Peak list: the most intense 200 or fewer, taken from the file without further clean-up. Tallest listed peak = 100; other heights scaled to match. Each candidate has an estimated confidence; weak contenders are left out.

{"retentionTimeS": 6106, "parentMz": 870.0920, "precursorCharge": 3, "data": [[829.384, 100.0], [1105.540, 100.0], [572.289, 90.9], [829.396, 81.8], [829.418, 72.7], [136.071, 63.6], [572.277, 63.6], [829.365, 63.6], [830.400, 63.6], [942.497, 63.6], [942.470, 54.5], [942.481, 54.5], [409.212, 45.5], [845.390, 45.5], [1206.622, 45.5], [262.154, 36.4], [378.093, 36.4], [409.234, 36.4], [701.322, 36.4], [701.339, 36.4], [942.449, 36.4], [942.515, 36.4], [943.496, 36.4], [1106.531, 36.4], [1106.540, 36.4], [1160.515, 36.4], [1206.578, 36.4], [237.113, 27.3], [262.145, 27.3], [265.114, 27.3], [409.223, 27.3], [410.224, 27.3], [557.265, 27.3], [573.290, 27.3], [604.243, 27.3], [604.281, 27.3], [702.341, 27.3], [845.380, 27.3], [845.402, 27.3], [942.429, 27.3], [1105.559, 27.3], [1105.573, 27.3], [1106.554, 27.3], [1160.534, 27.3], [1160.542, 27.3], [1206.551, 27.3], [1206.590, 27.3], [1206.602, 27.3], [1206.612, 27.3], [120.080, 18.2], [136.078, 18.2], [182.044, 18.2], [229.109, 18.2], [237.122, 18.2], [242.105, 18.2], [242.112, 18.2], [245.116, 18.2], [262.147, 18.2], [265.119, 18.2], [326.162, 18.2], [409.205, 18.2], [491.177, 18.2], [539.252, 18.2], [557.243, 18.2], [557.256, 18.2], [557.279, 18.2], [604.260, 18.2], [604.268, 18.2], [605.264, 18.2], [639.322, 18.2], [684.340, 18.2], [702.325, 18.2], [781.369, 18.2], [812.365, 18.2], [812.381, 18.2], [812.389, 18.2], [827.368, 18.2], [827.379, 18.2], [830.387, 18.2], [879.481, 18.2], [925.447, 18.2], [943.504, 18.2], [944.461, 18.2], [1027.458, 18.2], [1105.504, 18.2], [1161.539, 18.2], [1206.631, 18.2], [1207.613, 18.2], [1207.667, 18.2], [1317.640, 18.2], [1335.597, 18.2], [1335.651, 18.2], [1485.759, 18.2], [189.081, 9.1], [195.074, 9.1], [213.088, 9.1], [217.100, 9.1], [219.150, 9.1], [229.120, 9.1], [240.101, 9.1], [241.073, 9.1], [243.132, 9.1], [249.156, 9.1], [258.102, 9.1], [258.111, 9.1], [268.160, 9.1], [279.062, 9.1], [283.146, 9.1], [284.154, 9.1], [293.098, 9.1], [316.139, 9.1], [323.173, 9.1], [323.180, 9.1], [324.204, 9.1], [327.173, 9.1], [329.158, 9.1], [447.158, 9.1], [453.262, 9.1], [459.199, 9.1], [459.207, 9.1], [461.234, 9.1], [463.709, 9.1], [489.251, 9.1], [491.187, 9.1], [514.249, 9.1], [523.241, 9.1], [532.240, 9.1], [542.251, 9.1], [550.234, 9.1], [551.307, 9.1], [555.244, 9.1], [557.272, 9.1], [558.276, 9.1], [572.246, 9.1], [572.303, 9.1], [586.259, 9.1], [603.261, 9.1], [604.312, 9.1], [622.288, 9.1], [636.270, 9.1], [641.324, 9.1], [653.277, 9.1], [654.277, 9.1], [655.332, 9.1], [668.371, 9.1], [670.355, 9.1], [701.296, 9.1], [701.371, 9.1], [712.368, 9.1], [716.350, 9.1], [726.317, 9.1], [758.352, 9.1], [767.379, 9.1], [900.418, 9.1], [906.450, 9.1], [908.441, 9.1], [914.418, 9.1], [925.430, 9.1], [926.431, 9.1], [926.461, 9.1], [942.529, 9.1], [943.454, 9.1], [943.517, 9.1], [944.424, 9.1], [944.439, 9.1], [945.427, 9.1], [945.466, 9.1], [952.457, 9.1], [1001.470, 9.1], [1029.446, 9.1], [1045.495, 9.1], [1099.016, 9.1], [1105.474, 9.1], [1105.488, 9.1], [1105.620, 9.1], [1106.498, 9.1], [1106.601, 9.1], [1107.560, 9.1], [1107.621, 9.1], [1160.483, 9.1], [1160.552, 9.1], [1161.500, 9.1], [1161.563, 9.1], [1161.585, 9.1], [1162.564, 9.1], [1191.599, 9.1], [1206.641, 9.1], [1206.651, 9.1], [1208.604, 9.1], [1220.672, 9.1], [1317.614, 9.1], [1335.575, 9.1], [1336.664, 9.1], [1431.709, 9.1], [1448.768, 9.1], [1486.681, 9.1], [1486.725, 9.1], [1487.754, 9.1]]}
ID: LLDM(ox)DPGSVTDLETYLQEYFSR (0.99)
PTMs: oxidation on M4; Elemental formula: C115H174N26O41S; Precursor mass error: +18.8 ppm; Explained intensity: 21%; Cleavages seen: 15 of 21; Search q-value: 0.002; Species: Chlamydomonas reinhardtii; Precursor neutral mass: 2607.254 Da; Order taken from the database: L1-D5, Q17-E18, S21-R22
Ion assignments: 262.154 y2, 409.223 y3, 572.277 y4, 829.384 y6, 942.470 y7, 1105.540 y8, 1206.578 y9, 1335.597 y10, 604.268 b5, 701.322 b6, 758.352 b7, 845.380 b8, 944.439 b9, 1045.495 b10, 1160.515 b11, 812.365 y6-NH3, 925.447 y7-NH3, 1317.614 y10-H2O, 1431.709 y11-NH3, 716.350 y11-NH3^2, 586.259 b5-H2O, 827.368 b8-H2O, 926.431 b9-H2O, 1027.458 b10-H2O, 459.207 int(TDLE), 557.256 int(PGSVTD), 120.080 imm. F, 136.078 imm. Y, 702.325 b6 iso1, 830.387 y6 iso1

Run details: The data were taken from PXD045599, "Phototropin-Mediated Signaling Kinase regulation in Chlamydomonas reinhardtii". The sample comes from Chlamydomonas reinhardtii. Proteolysis: trypsin. The data come from TripleTOF 5600.